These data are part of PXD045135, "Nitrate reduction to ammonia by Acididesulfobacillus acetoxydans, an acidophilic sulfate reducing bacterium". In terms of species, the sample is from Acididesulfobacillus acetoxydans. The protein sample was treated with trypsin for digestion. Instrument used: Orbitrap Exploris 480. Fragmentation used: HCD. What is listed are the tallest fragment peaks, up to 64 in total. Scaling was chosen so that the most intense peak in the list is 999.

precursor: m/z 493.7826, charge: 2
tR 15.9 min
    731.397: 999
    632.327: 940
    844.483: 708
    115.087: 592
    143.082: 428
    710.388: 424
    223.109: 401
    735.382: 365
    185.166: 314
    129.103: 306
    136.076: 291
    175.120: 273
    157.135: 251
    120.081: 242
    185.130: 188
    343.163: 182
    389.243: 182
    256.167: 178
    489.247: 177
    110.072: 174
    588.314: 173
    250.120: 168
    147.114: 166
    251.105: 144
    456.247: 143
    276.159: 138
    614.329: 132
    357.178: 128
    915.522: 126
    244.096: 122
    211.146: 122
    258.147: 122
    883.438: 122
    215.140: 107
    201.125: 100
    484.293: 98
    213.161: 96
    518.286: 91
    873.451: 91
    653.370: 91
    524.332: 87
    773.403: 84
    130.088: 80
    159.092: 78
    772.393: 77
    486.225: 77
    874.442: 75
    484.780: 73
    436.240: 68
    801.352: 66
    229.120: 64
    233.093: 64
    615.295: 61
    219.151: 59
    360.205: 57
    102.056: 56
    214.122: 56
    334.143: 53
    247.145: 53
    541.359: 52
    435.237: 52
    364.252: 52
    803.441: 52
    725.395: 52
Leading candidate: AALVNEIEK (confidence 0.99)
Modifications: none
Precursor error: +6.3 ppm
Matched intensity: 58%
Backbone bonds with an ion: 8 of 8
Protein match: ABC-2 family transporter protein (DEACI_0902, A0A8S0X3N6)
Location: 6-14
Order not shown by the fragments: none
Annotation:
731.40,y6
632.33,y5
844.48,y7
115.09,a2
143.08,b2
185.17,internal LV-CO
129.10,y1-H2O
157.14,internal AL-CO
185.13,internal AL
343.16,internal VNE
389.24,y3
256.17,b3
147.11,y1
456.25,internal LVNE
276.16,y2
357.18,internal NEI
915.52,y8
244.10,internal NE
258.15,y2-H2O
213.16,internal LV
518.29,y4
130.09,y1-NH3
486.23,internal NEIE
484.78,precursor-H2O 2+
102.06,imm(E)
214.12,internal VN